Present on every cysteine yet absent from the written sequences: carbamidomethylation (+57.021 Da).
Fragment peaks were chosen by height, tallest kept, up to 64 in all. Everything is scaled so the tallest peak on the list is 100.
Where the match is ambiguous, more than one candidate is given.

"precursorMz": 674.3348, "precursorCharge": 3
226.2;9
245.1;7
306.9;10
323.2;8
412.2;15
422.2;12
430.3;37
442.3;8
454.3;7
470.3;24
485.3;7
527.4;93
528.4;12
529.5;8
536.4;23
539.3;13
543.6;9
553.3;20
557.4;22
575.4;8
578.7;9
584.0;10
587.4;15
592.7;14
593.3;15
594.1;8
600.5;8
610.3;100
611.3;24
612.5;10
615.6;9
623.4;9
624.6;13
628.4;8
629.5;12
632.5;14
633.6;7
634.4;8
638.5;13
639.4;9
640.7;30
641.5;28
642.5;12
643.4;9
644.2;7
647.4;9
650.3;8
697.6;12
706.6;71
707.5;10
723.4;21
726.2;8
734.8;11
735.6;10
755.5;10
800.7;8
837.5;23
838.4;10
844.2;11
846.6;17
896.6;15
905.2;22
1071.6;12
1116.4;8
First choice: VLTGDRQETAINIGMSCR, 99%
Modifications: only the fixed ones
Theoretical neutral mass: 2019.9830 Da
Precursor mass error: -0.2 ppm
Share of listed intensity explained: 49%
Cleavages seen: 8 of 17
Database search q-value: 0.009
Protein's organism: Saccharomyces cerevisiae
Peptide ends: one end was not made by the enzyme
Residues the ladder does not order: V1-L2, T3-A10, C17-R18
Fragment matches:
y3	422.2
b10-H2O++	527.4
b10++	536.4
y4	553.3
b11-H2O++	584.0
y5-NH3 or b11++	593.3
y5	610.3
y5 isotope	611.3
b12++	650.3
b13-H2O++	697.6
b13++	706.6
y6	723.4
b14-H2O++	726.2
b14++	734.8
b15++	800.7
y7	837.5
y7 isotope	838.4
b16++	844.2
y16++	905.2
b10	1071.6

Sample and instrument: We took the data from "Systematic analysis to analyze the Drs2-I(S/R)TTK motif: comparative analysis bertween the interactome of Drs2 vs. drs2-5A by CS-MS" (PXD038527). Sample source (organism): Saccharomyces cerevisiae. The study examines which proteins bind the ISTTK motif in the N-terminal tail of the yeast flippase Drs2. GFP pull-downs after in vivo DSSO crosslinking compare the interactome of Drs2-GFP with that of the drs2-5A-GFP mutant (ISTTK replaced by AAAAA). Experimental condition: material: cells; treatment: DSSO crosslinking 2.5 mM; extract: GFP-Trap pull-down. Digested with trypsin. Instrument and fragmentation method: LTQ Orbitrap Velos, CID. Fragment masses are of low resolution, good to about 0.5 m/z.